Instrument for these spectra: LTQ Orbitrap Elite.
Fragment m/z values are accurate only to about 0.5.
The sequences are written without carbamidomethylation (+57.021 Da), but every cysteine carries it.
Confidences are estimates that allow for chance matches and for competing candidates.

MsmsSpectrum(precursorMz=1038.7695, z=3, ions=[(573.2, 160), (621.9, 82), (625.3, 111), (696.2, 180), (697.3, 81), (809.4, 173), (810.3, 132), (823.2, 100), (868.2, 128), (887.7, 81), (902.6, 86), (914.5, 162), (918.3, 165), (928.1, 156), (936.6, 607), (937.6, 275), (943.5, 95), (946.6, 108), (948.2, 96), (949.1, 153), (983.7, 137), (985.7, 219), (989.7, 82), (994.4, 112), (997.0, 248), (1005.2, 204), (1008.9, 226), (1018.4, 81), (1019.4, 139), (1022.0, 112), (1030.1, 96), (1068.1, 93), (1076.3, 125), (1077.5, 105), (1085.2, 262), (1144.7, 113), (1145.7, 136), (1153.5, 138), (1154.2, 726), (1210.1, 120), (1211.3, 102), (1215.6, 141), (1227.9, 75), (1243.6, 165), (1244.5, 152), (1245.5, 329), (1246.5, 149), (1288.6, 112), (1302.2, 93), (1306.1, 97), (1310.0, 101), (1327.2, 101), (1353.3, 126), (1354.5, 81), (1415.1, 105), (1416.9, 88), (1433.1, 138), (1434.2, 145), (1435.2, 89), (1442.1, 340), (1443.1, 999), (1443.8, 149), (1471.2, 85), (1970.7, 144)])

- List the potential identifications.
    [-17.0265]-CEHSQALHCHPEACGPDATCVNRPDGR | 99%

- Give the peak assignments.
  y(17)++ = 936.6; b(25)++ = 1442.1; y(22)++ = 1245.5; y(19)++ = 1085.2; b(17)++ = 985.7; y(18)++ = 1005.2; b(6)+ = 696.2; b(7)+ = 809.4; b(10)+ or y(11)-NH3+ = 1243.6; b(16)++ = 928.1; b(25)-H2O++ = 1433.1; y(20)++ = 1153.5; y(10)+ = 1145.7; y(24)++ = 1353.3; y(21)++ = 1210.1; y(20)-H2O++ = 1144.7; b(5)+ = 625.3; b(8)+ = 946.6; b(23)-H2O++ = 1327.2; y(23)++ = 1310.0; y(24)+++ = 902.6; b(6)+ isotope = 697.3

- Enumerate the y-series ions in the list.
  y10, y17, y18, y19, y20, y21, y22, y23 and y24.

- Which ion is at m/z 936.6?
  m/z 936.6 is identified as y(17)++, representing the last 17 residues (PEACGPDATCVNRPDGR), charge 2+.